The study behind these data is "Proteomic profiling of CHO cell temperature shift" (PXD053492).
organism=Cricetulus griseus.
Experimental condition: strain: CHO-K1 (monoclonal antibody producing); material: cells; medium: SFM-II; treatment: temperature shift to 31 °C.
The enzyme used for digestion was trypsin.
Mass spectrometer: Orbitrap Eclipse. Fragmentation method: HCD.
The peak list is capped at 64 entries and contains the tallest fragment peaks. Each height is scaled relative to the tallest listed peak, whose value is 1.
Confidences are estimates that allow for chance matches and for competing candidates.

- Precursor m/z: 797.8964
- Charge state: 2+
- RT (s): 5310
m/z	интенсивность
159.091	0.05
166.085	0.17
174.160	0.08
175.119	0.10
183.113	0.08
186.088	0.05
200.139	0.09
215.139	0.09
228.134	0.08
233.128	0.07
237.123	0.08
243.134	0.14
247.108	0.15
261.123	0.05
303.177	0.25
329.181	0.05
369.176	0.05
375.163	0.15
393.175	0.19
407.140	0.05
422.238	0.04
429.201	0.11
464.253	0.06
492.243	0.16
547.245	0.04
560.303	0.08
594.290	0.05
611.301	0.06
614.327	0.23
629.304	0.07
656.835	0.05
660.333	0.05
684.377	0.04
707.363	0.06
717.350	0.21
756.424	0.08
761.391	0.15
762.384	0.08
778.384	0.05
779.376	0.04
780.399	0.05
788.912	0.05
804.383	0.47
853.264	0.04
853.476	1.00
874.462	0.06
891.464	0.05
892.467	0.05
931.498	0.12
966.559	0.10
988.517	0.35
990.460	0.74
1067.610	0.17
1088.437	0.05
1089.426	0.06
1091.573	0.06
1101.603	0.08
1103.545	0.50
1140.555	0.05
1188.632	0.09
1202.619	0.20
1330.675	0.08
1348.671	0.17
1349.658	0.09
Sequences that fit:
  YTQVLWSGLEDQR: almost certain, 99%
Chemical formula: C71H107N19O23 | Calculated mass: 1593.7787 Da | Precursor error: -0.3 ppm | Share of listed intensity explained: 47% | Source protein: Integrin alpha 3 (Itga3, A0A8C2MSN1) | Position in protein: 144-156 | Protein's organism: Cricetulus griseus | Observed mass: 1593.778 Da | Residues whose order the peaks leave open: Y1-T2, E10-D11
Peak identities: 175.119 (y1) | 303.177 (y2) | 547.245 (y4) | 660.333 (y5) | 717.350 (y6) | 804.383 (y7) | 990.460 (y8) | 1103.545 (y9) | 1202.619 (y10) | 1330.675 (y11) | 393.175 (b3) | 492.243 (b4) | 656.835 (y11-H2O^2) | 707.363 (y12-H2O^2) | 247.108 (b2-H2O) | 375.163 (b3-H2O) | 237.123 (a2) | 200.139 (internal-QV-CO) | 215.139 (internal-LE-CO) | 228.134 (internal-QV) | 243.134 (internal-LE) | 329.181 (internal-TQV) | 159.091 (imm(W))